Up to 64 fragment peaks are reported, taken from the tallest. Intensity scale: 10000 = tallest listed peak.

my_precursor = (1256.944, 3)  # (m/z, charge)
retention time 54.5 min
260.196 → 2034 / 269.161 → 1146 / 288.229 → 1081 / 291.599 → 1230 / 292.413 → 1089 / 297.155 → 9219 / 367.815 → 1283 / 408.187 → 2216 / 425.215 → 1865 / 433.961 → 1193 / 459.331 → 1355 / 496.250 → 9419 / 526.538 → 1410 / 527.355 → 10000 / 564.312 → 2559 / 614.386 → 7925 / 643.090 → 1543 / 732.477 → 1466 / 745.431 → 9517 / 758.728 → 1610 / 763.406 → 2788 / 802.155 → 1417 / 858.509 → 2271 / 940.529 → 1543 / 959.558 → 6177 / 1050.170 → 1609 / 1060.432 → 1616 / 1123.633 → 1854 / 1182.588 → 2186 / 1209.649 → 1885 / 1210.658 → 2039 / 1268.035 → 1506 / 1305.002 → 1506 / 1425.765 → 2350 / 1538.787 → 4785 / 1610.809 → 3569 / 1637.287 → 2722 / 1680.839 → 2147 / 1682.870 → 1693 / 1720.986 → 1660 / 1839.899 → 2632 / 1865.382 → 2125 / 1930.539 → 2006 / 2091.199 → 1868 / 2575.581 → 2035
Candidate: AQPGAAPGIYQQSAEASSSQGTAANSQSYTIMSPAVLK via the M+1 peak
Assignment confidence: 0.75
Alternatives: AQPGAAPGIYQQSAEASSSQGTAAN[Deamidated]SQSYTIMSPAVLK (prob. 0.05); none of these (prob. 0.20)
Measured neutral mass: 3767.810 Da (M+1 peak)
Ion assignments, assuming the first:
y2	260.196
a3	269.161
b3	297.155
b5-17	408.187
b5	425.215
b6	496.250
y5	527.355
y6	614.386
y7	745.431
b9	763.406
y8	858.509
y9	959.558
b12	1182.588
y11	1209.649
y11 13C	1210.658
y14	1538.787
y37-18^2	1839.899

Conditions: Sampled organism(s): Homo sapiens. Recorded for this sample: strain: A549; material: cells; treatment: TNF-alpha; extract: FLAG-TNF receptor complex pull-down, in-gel digestion; method: SILAC labelling; fraction: 3. The proteins were cleaved with trypsin. Peptides were fragmented with HCD.